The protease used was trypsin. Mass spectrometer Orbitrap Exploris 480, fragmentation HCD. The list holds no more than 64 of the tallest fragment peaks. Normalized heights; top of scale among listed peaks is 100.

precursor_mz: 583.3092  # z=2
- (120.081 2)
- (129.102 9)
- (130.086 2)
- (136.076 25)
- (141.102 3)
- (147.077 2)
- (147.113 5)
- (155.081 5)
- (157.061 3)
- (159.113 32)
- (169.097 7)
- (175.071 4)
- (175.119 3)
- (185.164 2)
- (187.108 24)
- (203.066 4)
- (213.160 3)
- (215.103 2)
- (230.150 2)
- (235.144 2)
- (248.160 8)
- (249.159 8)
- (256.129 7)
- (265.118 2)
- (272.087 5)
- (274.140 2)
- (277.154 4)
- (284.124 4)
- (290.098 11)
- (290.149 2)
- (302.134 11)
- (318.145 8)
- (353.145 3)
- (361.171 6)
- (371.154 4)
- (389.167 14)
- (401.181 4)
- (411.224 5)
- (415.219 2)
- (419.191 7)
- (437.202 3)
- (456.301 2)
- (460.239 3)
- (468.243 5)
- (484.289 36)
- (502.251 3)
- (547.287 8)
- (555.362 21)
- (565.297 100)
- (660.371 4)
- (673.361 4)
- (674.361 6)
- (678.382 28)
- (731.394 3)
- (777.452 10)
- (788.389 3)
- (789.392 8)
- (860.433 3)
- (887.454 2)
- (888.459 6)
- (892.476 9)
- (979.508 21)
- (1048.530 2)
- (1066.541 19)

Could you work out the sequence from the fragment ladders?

The precursor is at m/z 583.3092, its charge is 2+, and its neutral mass is 1164.604 Da.

y ladder (C-terminus first), start = water + proton (19.018):
y1 147.113: +128.095 = K
y2 248.160: +101.047 = T
y3 411.224: +163.064 = Y
y4 468.243: +57.019 = G
y5 565.297: +97.054 = P
y6 678.382: +113.085 = L/I
y7 777.452: +99.070 = V
y8 892.476: +115.024 = D
y9 979.508: +87.032 = S
y10 1066.541: +87.033 = S
From the last y ion to the whole peptide (MH+): 99.07 = V

b series, reading in from the N-terminus, initial value a proton (1.007):
b2 187.108: +186.101 = tentatively S + V, order unknown
b3 274.140: +87.032 = S
b4 389.167: +115.027 = D

The assignment is VSSDVLPGYTK, and calculation gives its mass as 1164.603 Da. Telling L from I takes more than these masses.

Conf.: very strong, 99%
Explained peaks: 565.297 (y5); 159.113 (a2); 678.382 (y6); 136.076 (immonium Y); 187.108 (b2); 979.508 (y9); 1066.541 (y10); 389.167 (b4); 290.098 (internal SSD); 302.134 (internal SDV); 777.452 (y7); 129.102 (y1-H2O); 892.476 (y8); 318.145 (internal PGY); 248.160 (y2); 547.287 (y5-H2O); 419.191 (internal PGYT); 169.097 (b2-H2O); 256.129 (b3-H2O); 361.171 (a4); 147.113 (y1); 468.243 (y4); 272.087 (internal SSD-H2O); 411.224 (y3); 155.081 (internal PG); 284.124 (internal SDV-H2O); 371.154 (b4-H2O); 175.071 (internal SS); 203.066 (internal SD); 660.371 (y6-H2O); 157.061 (internal SS-H2O); 213.160 (internal VL); 130.086 (y1-NH3); 1048.530 (y10-H2O); 147.077 (internal SS-CO); 265.118 (internal YT); 185.164 (internal VL-CO); 215.103 (internal DV); 415.219 (internal SDVL); 274.140 (b3); 230.150 (y2-H2O)